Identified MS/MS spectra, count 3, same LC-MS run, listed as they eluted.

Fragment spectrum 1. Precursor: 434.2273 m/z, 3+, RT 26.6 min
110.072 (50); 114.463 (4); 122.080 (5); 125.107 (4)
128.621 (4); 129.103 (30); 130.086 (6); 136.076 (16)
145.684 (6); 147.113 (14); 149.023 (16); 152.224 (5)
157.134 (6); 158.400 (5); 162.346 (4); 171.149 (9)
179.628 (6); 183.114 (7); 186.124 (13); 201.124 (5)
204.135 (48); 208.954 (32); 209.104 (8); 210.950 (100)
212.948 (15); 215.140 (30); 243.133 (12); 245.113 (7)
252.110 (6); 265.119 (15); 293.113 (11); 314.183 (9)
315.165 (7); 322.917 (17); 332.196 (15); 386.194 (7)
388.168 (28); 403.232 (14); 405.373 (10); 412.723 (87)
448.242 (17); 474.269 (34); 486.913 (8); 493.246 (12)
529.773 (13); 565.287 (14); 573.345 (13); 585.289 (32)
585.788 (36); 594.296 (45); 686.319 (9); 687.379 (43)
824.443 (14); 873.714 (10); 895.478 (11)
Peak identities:
y1: 147.113
y2: 204.135
y3: 332.196
y4: 403.232
y5: 474.269
y7: 687.379
y8: 824.443
y8++: 412.723
y9: 895.478
y9++: 448.242
y10++: 529.773
b2: 243.133
y1-H2O: 129.103
y1-NH3: 130.086
y2-H2O: 186.124
y3-H2O: 314.183
y3-NH3: 315.165
a2: 215.140
int(AH): 209.104
int(HN): 252.110
immonium H: 110.072
immonium Y: 136.076
What it could be:
  (ac)-ISYAHNVAAQGK (almost certain, 99%)

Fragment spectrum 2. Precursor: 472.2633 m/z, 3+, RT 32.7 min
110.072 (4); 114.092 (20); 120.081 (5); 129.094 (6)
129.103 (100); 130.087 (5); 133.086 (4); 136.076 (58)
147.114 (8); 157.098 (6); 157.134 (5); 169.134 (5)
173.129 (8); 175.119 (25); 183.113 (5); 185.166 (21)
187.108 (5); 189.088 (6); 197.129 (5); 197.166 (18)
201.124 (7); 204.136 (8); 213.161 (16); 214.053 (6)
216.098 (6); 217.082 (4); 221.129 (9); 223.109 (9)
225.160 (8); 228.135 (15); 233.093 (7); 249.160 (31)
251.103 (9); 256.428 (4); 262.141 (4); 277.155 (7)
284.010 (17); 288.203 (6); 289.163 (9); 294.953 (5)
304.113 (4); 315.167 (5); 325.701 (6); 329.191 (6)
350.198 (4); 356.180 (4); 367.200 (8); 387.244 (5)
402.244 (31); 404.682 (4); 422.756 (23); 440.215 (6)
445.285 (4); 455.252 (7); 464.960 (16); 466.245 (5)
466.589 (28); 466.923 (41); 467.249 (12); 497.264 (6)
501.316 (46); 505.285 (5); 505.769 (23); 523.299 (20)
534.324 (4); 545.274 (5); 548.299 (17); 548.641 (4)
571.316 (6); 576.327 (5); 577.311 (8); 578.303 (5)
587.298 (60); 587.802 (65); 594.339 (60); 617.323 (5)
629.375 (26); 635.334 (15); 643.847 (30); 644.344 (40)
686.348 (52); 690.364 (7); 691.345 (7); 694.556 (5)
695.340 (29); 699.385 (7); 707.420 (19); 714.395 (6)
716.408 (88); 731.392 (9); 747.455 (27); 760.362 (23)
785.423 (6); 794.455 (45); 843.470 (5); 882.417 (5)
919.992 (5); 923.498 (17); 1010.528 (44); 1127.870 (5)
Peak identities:
y1: 147.114
y2: 204.136
y3: 367.200
y4: 523.299
y5: 594.339
y6: 707.420
y7: 794.455
y8: 923.498
y9: 1010.528
y9++: 505.769
y10++: 587.298
y11++: 643.847
y1-H2O: 129.103
y1-NH3: 130.087
y2-NH3: 187.108
y5-NH3: 577.311
y5-NH3++: 289.163
y10-H2O++: 578.303
y11-NH3++: 635.334
b2-NH3: 225.160
b3-H2O: 387.244
prec-NH3+++: 466.589
int(SES): 304.113
immonium Y: 136.076
prec-NH3+++ M+1: 466.923
y10++ M+1: 587.802
y11++ M+1: 644.344
What it could be:
  KLYSESLARYGK (almost certain, 99%)

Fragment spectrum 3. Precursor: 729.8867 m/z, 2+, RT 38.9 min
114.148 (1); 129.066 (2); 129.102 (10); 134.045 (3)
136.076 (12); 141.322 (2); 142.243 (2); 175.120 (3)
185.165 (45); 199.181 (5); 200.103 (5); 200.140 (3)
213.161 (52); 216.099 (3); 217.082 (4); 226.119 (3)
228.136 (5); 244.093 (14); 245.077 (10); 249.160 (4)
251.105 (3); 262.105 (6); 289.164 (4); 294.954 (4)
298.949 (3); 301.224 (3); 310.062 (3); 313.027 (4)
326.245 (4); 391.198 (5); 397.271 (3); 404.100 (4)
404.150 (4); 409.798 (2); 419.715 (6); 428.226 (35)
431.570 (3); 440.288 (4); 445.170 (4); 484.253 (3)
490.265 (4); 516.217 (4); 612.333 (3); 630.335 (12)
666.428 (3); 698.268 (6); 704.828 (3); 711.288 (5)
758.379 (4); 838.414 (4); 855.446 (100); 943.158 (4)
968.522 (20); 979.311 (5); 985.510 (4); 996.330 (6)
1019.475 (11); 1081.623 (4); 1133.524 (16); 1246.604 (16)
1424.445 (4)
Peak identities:
y1: 134.045
y2: 262.105
y9: 1019.475
y10: 1133.524
y11: 1246.604
b2: 213.161
b3: 326.245
b4: 440.288
y2-H2O: 244.093
y2-NH3: 245.077
y7-NH3: 711.288
y8-H2O: 838.414
a2: 185.165
int(LNY): 391.198
int(VLNY): 490.265
immonium Y: 136.076
What it could be:
  LVLNYKPPSNAQD (highly likely, 90%)

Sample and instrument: The sample derives from Homo sapiens. Fragmentation by HCD.